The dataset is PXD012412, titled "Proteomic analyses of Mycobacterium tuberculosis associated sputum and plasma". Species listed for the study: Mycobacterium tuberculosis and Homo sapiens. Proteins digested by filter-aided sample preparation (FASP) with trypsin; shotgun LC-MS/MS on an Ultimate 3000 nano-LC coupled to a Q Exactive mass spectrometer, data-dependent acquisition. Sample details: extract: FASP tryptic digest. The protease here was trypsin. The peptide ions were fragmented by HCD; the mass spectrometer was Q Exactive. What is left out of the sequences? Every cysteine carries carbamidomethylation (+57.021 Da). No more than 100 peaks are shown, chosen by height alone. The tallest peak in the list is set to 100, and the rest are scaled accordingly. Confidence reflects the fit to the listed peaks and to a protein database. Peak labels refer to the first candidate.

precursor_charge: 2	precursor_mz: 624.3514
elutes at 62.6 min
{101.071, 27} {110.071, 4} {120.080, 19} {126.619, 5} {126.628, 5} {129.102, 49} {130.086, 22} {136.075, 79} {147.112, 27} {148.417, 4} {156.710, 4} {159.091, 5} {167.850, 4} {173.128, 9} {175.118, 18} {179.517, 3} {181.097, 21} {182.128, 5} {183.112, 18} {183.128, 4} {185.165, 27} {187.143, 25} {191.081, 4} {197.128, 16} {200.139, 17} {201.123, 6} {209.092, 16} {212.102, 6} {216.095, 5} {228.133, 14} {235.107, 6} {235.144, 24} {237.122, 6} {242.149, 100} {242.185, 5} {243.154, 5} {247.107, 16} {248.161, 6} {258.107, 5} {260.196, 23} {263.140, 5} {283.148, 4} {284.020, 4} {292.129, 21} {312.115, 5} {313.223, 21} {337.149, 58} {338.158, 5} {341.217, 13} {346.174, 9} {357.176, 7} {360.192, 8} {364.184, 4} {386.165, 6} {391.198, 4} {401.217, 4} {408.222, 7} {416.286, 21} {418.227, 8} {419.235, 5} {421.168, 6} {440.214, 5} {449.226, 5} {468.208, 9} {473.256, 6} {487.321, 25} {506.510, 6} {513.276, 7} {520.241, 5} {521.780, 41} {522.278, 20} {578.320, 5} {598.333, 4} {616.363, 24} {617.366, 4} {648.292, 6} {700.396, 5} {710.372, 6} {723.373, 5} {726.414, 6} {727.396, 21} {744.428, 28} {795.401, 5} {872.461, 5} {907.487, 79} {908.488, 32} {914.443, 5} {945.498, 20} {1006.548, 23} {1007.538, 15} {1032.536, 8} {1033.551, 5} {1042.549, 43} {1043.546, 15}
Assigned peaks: 147.11 is y1 +K, 260.20 is y2 +L, 416.29 is y4 +GV, 487.32 is y5 +A, 616.36 is y6 +E, 744.43 is y7 +Q, 907.49 is y8 +Y, 1006.55 is y9 +V, 242.15 is b3 +AGL, 341.22 is b4 +V, 129.10 is y1-H2O, 130.09 is y1-NH3, 242.19 is y2-H2O, 726.41 is y7-H2O, 727.40 is y7-NH3, 101.07 is a2, 313.22 is a4, 228.13 is internal-AGV, 258.11 is internal-EAG, 357.18 is internal-EAGV, 386.17 is internal-QEAG, 391.20 is internal-VYQ, 421.17 is internal-YQE, 520.24 is internal-VYQE, 136.08 is Y immonium, 243.15 is b3+i, 617.37 is y6+i, 908.49 is y8+i
Potential peptides:
  AGLVYQEAGVLK - confident
Molecular formula: C57H94N14O17 | Calculated monoisotopic mass: 1246.6921 Da | Intensity explained: 49% | Bonds covered: 8 of 11 | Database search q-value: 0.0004